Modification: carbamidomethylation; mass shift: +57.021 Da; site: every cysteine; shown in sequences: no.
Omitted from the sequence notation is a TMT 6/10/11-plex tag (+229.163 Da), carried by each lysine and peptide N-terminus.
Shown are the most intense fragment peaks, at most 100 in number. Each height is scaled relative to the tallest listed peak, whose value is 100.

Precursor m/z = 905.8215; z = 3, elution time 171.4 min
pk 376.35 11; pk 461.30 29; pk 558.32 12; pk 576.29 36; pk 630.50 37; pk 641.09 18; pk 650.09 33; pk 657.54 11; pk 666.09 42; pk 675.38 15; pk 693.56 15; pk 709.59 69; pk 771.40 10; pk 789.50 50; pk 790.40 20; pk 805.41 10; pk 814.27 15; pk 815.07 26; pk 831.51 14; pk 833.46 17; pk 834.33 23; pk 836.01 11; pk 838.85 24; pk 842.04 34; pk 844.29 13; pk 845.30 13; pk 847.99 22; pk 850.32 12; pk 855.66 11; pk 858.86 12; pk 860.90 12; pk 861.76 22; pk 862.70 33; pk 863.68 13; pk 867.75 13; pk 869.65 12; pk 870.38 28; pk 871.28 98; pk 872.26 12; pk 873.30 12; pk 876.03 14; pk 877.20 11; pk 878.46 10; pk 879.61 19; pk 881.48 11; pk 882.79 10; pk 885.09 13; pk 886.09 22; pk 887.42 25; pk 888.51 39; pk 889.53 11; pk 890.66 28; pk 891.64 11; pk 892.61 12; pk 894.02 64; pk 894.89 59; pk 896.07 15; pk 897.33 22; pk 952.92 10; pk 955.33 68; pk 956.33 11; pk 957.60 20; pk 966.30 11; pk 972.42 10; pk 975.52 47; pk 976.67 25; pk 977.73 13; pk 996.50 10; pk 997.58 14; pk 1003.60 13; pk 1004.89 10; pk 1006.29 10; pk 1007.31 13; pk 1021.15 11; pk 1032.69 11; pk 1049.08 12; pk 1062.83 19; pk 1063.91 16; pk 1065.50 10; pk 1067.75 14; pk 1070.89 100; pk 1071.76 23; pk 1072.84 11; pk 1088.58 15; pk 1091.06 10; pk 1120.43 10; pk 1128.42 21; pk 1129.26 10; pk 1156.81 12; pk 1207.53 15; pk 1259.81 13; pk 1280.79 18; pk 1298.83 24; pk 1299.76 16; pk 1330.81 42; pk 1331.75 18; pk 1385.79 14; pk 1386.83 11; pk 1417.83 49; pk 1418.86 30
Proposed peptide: LNVTSTWN(+0.98)LASPLLSVNVDGTQR
Confidence: moderate, 65%
Could also be: LN(+0.98)VTSTWNLASPLLSVNVDGTQR [very low, 20%]
The fragments leave the site open.
Source protein: Propionyl-CoA carboxylase alpha chain, mitochondrial (Pcca, Q91ZA3)
Protein's organism: Mus musculus
Measured neutral mass: 2714.443 Da
What each peak is for the leading candidate: {"y4+": 461.30, "y5-H2O+": 558.32, "y5+": 576.29, "b9++": 630.50, "y12++": 650.09, "b4+": 657.54, "b10++": 666.09, "y6+": 675.38, "y13++": 693.56, "b11++": 709.59, "y7-H2O+": 771.40, "y7+": 789.50, "y7+ iso1": 790.40, "b14++": 871.28, "y8+": 888.51, "y8+ iso1": 889.53, "b16-H2O++": 955.33, "y9+": 975.52, "y9+ iso1": 976.67, "a7+": 1003.60, "b17++ or y19-H2O++": 1021.15, "b18++": 1070.89, "y10+": 1088.58, "b19++": 1128.42, "b20++": 1156.81, "b9+": 1259.81, "y12+": 1298.83, "y12+ iso1": 1299.76, "b10+": 1330.81, "b10+ iso1": 1331.75, "y13+": 1385.79, "y13+ iso1": 1386.83, "b11+": 1417.83, "b11+ iso1": 1418.86}

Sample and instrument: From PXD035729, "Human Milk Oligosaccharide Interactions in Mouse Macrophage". The sample was taken from Mus musculus. The sample: strain: RAW 264.7; material: macrophage cells; extract: streptavidin enrichment of probe-crosslinked proteins. Protein digestion was performed with trypsin. Peptides were fragmented with CID. Fragment m/z values are accurate only to about 0.5.